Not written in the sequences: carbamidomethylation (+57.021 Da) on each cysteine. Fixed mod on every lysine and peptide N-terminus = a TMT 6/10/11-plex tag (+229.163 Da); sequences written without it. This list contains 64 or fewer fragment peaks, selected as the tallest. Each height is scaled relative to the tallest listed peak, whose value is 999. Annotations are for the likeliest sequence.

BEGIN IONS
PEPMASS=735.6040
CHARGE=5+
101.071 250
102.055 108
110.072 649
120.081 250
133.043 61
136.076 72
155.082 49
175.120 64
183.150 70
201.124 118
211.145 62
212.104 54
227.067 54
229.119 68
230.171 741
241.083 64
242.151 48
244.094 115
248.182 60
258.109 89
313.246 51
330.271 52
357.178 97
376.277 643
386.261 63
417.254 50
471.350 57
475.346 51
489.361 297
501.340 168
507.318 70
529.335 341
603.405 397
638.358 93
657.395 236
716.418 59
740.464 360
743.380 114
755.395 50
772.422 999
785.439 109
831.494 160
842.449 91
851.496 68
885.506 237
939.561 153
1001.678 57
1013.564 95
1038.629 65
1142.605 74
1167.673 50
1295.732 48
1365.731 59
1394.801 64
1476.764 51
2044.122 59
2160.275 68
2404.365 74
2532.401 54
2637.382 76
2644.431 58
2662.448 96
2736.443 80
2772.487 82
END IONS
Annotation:
* 101.071 = imm(Q)
* 102.055 = imm(E)
* 110.072 = imm(H)
* 201.124 = int(SL)
* 229.119 = int(DL)
* 230.171 = intact tag
* 242.151 = int(LQ)
* 244.094 = int(QD)
* 258.109 = int(QE)
* 357.178 = int(LQD)
* 376.277 = y1
* 471.350 = y2-H2O
* 489.361 = y2
* 501.340 = a2
* 529.335 = b2
* 603.405 = y3
* 657.395 = b3
* 740.464 = y4
* 755.395 = b4-NH3
* 772.422 = b4
* 851.496 = y5-NH3
* 885.506 = b5
* 939.561 = y6
* 1013.564 = b6
* 1038.629 = y7
* 1142.605 = b7
* 1167.673 = y8
* 1295.732 = y9
* 1394.801 = y10
* 2160.275 = y15
* 2532.401 = y18
* 2644.431 = y19-NH3
* 2772.487 = y20-NH3
Proposed peptide: WLQDLQEENESLKAHVQEVAQHNLK, probability 99%
Modified residues: only the fixed ones
Mass error: +0.1 ppm
Backbone bonds with an ion: 16 of 24
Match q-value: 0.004
Protein match: Kinectin (KTN1, Q86UP2)
Neutral mass: 3672.984 Da

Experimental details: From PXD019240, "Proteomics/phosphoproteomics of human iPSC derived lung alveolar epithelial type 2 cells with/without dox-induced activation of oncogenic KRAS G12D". Organism of origin: Homo sapiens. Experimental condition: strain: iPSC line with NKX2-1 GFP and SFTPC tdTomato reporters; material: iPSC-derived alveolar epithelial type 2 cells; genotype: doxycycline-inducible KRAS G12D in AAVS1; extract: whole proteome; tmt mix: doxycycline vs vehicle. Proteins were subjected to digestion with trypsin. The experiment used Q Exactive HF-X as its mass spectrometer. Where isotope peaks gave a fragment's charge, it was converted to its singly charged m/z.